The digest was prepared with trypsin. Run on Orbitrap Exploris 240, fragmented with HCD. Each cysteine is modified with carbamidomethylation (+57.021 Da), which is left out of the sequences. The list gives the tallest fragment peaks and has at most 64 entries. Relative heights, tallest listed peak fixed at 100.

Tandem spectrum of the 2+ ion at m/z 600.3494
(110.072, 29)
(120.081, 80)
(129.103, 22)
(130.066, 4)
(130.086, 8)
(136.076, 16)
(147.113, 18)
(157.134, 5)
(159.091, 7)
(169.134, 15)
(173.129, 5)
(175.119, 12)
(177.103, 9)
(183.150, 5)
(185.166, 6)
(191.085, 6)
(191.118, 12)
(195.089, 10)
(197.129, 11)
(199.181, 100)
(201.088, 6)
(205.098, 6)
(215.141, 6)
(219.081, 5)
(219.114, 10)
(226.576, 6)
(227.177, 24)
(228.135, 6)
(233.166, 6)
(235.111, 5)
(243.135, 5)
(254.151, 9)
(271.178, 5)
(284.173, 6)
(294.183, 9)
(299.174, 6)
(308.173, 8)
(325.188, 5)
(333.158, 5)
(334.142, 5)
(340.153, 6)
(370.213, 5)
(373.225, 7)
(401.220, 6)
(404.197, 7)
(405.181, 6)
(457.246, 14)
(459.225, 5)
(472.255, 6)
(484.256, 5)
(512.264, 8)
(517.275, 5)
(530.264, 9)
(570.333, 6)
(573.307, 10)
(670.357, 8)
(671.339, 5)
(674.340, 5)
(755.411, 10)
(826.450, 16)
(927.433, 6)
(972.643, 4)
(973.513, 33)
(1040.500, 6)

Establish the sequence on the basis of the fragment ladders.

Charge 2+ and m/z 600.3494 put the neutral mass of the precursor at 1198.684 Da.

y series read C-terminus first; origin at water plus a proton (19.018):
y1 147.113: +128.095 = K
y2 294.183: +147.070 = F
y3 457.246: +163.063 = Y
y4 570.333: +113.087 = L/I
y6 755.411: +185.078 = possibly A + N, or G + Q (order not shown)
y7 826.450: +71.039 = A
y8 973.513: +147.063 = F
Between the last y ion and the whole peptide (MH+): 226.18 = tentatively L/I + L/I

What the steps support is (226.18 Da)FA(185.078 Da)LYFK; they leave the rest open. L is written for L/I.

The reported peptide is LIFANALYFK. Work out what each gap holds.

LI accounts for the 226.18 gap (calc. 226.168).
NA accounts for the 185.078 gap (calc. 185.080).
The whole peptide comes to 1198.675 Da, against 1198.684 measured.

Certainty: 0.99
Marked peaks:
199.181 a2
120.081 immonium F
973.513 y8
227.177 b2
129.103 y1-H2O
147.113 y1
826.450 y7
136.076 immonium Y
457.246 y3
191.118 internal FA-CO
219.114 internal FA
755.411 y6
294.183 y2
130.086 y1-NH3
404.197 internal FANA
570.333 y4
299.174 internal NAL
333.158 internal FAN
370.213 internal ANAL